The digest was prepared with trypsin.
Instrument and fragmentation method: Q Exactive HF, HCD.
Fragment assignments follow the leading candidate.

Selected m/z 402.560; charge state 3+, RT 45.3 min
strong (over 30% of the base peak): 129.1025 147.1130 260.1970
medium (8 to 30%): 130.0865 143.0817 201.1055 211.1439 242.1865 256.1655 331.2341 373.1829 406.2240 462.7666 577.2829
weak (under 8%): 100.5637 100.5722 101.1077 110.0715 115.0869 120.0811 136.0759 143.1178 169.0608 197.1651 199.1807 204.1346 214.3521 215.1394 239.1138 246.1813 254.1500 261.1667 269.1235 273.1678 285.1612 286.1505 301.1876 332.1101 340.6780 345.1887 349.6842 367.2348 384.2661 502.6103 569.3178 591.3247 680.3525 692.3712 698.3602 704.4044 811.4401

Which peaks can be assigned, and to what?
m/z 101.1077: imm K
m/z 110.0715: imm H
m/z 129.1025: y1-H2O
m/z 130.0865: y1-NH3
m/z 147.1130: y1
m/z 169.0608: b2
m/z 254.1500: a3
m/z 285.1612: y4++
m/z 340.6780: y5-H2O++
m/z 349.6842: y5++
m/z 406.2240: y6++
m/z 462.7666: y7++
m/z 569.3178: y4
m/z 680.3525: y5-H2O
m/z 698.3602: y5
m/z 811.4401: y6

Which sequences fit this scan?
{"[-17.0265]-QGILLEHREK": "very high, 99%"}